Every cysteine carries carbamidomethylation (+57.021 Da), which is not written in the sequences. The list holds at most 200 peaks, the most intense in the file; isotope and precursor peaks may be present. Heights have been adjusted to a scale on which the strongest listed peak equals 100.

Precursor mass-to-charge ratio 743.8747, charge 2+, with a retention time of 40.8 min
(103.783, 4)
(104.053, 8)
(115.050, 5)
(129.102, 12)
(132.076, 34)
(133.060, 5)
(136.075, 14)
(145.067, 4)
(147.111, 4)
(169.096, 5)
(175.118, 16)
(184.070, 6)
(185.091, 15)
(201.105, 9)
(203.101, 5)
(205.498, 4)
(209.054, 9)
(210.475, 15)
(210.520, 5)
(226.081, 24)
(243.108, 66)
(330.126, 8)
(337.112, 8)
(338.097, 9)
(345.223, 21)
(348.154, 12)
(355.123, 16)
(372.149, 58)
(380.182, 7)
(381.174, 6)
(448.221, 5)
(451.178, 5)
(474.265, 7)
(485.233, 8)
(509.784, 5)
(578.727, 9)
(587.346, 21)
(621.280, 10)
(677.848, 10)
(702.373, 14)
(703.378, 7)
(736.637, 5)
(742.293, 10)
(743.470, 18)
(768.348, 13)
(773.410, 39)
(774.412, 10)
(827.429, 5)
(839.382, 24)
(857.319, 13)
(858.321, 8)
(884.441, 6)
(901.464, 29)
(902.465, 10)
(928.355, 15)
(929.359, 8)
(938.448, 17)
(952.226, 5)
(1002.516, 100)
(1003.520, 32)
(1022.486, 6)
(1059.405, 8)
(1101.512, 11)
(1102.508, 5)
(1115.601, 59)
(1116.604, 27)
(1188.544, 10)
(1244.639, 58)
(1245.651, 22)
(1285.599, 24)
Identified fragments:
m/z 175.118: y(1)
m/z 345.223: y(3)
m/z 474.265: y(4)
m/z 587.346: y(5)
m/z 702.373: y(6)
m/z 773.410: y(7)
m/z 901.464: y(8)
m/z 1002.516: y(9)
m/z 1115.601: y(10)
m/z 1244.639: y(11)
m/z 243.108: b(2)
m/z 372.149: b(3)
m/z 485.233: b(4)
m/z 884.441: y(8)-NH3
m/z 677.848: y(12)-H2O++
m/z 226.081: b(2)-NH3
m/z 355.123: b(3)-NH3
m/z 768.348: b(7)-NH3
m/z 703.378: y(6) isotope
m/z 774.412: y(7) isotope
m/z 902.465: y(8) isotope
m/z 1003.520: y(9) isotope
m/z 1116.604: y(10) isotope
m/z 1245.651: y(11) isotope
Best match: NQEITQADLEGIR (prob. 0.90)
Mods: none
Bond coverage: 10 of 12
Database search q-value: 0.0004
Protein: Calbindin-32-like isoform X1 (LOC116306424, A0A6P8J2P9)
Protein positions: 230-242
Measured neutral mass: 1485.735 Da
Order not shown by the fragments: N1-Q2, G11-I12

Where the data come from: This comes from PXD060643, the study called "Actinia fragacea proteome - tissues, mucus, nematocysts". The sample comes from Actinia fragacea. Proteome survey of the sea anemone Actinia fragacea, comparing the venomous nematocyst extract with four tissues (acrorhagi, tentacles, mesenteric filaments, column) and mucus secretion. Nematocysts were isolated from pooled tentacles of specimen batches, and tissues and mucus were dissected from three specimens, to catalogue toxins, antimicrobial peptides and other bioactive proteins. Sample details: extract: SDT buffer protein extract, trypsin digest. Digested with trypsin. MS used: Q Exactive HF.